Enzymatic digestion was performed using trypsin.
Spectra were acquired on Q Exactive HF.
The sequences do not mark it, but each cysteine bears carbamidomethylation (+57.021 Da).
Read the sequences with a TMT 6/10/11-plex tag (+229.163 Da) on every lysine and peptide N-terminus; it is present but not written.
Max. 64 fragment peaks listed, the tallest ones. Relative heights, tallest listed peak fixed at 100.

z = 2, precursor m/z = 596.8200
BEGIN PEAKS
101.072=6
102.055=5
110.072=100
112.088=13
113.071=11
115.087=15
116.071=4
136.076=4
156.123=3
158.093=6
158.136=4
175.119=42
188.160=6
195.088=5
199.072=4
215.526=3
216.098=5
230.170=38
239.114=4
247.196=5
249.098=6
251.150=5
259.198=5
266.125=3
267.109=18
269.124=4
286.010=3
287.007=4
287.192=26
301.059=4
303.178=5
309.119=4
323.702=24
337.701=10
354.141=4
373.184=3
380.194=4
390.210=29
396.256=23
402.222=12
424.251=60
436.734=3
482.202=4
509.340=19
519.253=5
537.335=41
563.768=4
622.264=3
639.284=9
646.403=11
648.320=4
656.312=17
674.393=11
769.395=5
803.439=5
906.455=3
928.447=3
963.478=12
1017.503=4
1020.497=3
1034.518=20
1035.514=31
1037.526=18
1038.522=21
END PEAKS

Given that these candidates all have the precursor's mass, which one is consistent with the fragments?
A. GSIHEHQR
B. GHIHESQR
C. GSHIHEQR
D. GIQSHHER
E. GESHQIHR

GHIHESQR, candidate B. Matched b and y fragment ions: 4 for A, 14 for B, 4 for C, 3 for D and 3 for E.

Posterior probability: 90%
Ion assignments: 101.07 immonium Q; 102.06 immonium E; 110.07 immonium H; 112.09 immonium R-NH3; 158.09 y1-NH3; 175.12 y1; 216.10 internal SQ; 230.17 intact tag; 239.11 internal HE-CO; 249.10 internal HE-H2O; 251.15 internal HI; 259.20 a1; 267.11 internal HE; 287.19 b1; 303.18 y2; 337.70 b4^2+; 354.14 internal HES; 373.18 y3-NH3; 380.19 internal IHE; 390.21 y3; 396.26 a2; 402.22 b5^2+; 424.25 b2; 436.73 b6-H2O^2+; 482.20 internal HESQ; 509.34 a3; 519.25 y4; 537.34 b3; 639.28 y5-NH3; 646.40 a4; 656.31 y5; 674.39 b4; 769.40 y6; 803.44 b5; 906.46 y7